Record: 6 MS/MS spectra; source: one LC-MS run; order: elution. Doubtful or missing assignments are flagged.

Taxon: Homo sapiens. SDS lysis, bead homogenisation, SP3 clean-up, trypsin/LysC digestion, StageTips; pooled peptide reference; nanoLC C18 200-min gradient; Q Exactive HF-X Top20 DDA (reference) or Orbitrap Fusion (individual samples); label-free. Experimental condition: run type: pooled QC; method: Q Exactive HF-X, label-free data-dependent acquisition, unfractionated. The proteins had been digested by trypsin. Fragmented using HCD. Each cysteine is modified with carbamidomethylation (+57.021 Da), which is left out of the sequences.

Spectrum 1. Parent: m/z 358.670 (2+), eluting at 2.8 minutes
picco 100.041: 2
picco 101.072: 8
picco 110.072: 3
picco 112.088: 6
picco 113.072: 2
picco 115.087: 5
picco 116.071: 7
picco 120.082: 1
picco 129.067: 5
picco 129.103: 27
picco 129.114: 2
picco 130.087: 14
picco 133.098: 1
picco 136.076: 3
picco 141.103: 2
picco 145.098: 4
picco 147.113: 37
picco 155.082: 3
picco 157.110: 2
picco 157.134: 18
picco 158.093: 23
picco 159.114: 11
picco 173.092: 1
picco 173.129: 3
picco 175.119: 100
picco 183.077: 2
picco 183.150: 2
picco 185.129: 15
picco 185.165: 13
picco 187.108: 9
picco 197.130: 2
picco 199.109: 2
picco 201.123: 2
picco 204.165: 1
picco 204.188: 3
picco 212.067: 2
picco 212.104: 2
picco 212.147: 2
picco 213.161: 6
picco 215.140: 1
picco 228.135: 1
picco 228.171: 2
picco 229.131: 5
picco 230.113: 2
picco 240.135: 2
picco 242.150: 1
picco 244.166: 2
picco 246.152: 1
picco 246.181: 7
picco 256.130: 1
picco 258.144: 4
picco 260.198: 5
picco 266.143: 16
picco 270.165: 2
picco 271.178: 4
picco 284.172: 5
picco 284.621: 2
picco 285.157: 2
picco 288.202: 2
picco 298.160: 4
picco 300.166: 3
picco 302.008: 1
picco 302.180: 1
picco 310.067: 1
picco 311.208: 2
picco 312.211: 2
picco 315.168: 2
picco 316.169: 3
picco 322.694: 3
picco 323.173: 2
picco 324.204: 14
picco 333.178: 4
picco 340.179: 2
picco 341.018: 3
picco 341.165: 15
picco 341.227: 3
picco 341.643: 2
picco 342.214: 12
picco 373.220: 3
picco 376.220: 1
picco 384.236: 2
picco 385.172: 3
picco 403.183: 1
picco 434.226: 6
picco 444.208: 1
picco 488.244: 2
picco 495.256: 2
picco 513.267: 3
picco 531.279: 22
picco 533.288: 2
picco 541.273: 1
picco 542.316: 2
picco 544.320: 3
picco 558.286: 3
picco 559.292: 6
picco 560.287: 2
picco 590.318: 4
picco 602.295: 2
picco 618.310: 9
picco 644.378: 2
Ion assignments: none
Possible sequences: no confident match

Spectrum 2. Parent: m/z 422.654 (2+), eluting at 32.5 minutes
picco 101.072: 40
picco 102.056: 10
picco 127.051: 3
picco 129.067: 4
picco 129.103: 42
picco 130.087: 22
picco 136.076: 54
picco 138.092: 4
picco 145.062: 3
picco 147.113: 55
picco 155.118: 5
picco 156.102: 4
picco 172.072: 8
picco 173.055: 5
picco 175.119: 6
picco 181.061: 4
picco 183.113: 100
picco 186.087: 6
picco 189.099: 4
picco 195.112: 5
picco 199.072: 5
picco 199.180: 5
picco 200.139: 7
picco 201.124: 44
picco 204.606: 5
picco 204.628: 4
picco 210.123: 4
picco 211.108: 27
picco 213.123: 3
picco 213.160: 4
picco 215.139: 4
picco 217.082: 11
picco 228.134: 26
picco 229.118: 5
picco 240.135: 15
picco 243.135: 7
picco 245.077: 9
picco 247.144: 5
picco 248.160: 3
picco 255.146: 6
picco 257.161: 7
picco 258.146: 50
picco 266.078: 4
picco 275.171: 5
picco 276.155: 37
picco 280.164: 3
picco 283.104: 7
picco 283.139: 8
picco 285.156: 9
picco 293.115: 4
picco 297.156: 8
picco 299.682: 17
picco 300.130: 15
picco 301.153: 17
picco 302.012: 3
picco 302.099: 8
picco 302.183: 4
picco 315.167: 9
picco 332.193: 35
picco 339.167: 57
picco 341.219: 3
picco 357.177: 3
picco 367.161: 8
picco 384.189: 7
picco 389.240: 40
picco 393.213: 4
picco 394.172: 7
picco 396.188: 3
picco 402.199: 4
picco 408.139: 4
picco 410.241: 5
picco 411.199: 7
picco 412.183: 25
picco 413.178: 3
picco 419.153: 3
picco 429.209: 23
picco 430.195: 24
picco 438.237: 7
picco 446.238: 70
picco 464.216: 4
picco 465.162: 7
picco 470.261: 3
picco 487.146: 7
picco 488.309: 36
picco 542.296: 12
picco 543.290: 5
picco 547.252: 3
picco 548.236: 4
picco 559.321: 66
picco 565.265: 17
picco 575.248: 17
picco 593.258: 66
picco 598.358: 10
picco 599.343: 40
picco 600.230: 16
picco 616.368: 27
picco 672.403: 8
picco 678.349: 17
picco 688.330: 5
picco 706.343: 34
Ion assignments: none
Possible sequences: none found

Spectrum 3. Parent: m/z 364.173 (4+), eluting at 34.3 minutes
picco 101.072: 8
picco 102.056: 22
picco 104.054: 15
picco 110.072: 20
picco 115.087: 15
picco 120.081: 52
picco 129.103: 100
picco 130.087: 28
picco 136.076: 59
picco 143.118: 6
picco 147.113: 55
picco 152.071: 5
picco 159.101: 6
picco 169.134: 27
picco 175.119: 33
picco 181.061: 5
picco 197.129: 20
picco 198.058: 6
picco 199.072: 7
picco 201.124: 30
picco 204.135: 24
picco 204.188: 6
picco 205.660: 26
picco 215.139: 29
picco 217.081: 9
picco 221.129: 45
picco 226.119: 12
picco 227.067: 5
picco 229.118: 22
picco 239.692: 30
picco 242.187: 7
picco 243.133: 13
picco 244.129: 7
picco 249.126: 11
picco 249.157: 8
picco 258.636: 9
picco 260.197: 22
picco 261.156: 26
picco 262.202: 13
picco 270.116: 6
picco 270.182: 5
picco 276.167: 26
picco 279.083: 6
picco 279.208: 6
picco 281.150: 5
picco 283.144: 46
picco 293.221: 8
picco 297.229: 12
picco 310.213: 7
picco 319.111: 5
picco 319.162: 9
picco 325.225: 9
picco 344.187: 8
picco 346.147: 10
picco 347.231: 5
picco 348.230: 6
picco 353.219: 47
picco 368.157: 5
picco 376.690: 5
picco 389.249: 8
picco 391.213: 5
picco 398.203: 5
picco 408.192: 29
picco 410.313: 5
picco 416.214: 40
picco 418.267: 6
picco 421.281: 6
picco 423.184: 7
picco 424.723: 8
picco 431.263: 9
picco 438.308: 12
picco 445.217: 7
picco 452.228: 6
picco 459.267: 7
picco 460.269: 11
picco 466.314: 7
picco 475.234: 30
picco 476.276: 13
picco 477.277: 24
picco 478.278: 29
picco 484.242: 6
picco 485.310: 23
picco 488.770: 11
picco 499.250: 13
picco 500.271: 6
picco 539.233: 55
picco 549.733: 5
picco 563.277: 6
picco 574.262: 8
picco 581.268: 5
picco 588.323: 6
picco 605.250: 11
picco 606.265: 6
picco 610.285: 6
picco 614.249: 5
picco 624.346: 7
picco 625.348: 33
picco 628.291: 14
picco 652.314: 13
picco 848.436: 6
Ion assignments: none
Possible sequences: not identified
Some peaks fit a peptide that may have been co-isolated: IKPVLMM(+15.99)NK (3+, m/z 363.88): y1 147.113, b2 242.187, y2 261.156, y3 408.192, b4 438.308, y4 539.233, y5 652.314, y7 848.436

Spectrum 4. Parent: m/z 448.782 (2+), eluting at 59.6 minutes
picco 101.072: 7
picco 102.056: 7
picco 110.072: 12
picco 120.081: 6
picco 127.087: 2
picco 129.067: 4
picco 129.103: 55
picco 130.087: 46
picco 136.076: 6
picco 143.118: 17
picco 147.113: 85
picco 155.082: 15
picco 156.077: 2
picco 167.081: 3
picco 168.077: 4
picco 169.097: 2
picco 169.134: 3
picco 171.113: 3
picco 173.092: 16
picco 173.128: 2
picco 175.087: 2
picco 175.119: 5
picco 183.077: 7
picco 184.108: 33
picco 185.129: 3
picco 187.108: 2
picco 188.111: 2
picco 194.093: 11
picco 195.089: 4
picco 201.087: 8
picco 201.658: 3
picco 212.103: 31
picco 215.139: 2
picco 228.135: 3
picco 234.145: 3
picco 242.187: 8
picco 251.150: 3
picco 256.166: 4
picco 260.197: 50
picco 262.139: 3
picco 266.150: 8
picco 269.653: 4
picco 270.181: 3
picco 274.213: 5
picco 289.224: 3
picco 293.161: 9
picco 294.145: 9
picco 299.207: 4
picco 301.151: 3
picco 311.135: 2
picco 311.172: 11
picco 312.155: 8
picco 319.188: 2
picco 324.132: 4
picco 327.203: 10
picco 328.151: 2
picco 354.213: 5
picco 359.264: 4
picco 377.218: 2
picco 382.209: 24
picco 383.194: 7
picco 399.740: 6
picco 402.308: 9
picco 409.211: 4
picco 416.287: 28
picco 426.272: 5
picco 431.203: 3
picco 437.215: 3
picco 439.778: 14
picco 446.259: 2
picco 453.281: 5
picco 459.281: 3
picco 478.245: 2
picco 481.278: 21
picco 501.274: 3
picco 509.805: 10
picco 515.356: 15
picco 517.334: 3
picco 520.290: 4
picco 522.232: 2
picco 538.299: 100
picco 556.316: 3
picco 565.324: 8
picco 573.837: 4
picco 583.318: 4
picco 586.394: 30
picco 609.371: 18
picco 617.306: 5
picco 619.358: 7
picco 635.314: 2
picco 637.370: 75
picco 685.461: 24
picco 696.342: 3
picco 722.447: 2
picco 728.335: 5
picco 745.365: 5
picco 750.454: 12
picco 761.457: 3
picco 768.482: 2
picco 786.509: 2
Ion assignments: {"y1": 147.113, "y2": 260.197, "y3": 359.264, "y5": 586.394, "b2": 183.077, "b3": 311.172, "b5": 538.299, "b5++": 269.653, "b6": 637.370, "b6++": 319.188, "b7": 750.454, "y1-H2O": 129.103, "y1-NH3": 130.087, "y2-H2O": 242.187, "b3-H2O": 293.161, "b3-NH3": 294.145, "b5-H2O": 520.290, "b6-H2O": 619.358, "a2": 155.082, "a6": 609.371, "parent-H2O++": 439.778, "NI internal": 228.135, "NIV internal": 327.203, "Q immonium": 101.072}
Possible sequences: {"(-17.03)-QAKNIVLK": "possible"}

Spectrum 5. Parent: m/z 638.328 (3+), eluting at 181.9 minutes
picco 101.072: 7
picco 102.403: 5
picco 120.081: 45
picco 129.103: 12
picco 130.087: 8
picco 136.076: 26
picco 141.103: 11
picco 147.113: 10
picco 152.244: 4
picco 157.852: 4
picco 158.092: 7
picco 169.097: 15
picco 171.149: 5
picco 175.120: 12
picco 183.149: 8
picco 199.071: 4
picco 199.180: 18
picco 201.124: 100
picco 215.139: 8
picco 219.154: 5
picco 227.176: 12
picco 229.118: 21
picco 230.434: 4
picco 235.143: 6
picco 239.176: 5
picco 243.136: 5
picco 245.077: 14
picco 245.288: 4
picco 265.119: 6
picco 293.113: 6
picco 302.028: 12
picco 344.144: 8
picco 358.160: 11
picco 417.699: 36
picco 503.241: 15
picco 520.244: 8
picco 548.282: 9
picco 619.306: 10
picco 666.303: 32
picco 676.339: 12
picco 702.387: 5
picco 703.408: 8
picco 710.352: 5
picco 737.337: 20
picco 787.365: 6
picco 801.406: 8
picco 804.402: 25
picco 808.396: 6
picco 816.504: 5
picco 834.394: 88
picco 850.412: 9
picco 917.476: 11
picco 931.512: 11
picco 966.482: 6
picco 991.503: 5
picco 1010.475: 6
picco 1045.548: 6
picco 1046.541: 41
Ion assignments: {"y1": 175.120, "y4": 503.241, "y5": 666.303, "y6": 737.337, "y7": 834.394, "y7++": 417.699, "b4": 520.244, "b5": 619.306, "b8": 966.482, "y1-NH3": 158.092, "b7-H2O": 801.406, "a2": 235.143, "Q immonium": 101.072, "F immonium": 120.081, "Y immonium": 136.076}
Possible sequences: {"VYEQVVTFLPAYACPR": "probable"}
Calculated monoisotopic mass: 1911.9553 Da
Intensity explained: 40%
From protein: Long-chain fatty acid transport protein 6 (SLC27A6, Q9Y2P4)

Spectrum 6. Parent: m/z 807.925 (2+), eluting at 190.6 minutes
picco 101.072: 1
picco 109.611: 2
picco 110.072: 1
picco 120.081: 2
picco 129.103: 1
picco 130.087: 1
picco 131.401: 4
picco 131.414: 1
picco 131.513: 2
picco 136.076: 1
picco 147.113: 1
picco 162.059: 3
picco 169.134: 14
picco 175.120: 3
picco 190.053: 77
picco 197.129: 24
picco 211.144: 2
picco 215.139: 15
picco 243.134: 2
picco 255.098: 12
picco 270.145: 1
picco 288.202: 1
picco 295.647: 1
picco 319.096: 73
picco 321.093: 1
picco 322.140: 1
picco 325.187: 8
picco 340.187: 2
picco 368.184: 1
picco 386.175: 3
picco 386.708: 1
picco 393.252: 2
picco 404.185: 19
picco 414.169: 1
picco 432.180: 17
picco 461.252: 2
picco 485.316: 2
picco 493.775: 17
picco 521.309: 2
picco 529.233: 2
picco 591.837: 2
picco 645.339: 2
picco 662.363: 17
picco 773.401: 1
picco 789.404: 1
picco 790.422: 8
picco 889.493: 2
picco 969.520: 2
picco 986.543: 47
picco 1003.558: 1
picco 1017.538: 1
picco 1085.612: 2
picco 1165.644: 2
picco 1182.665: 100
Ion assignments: none
Possible sequences: unassigned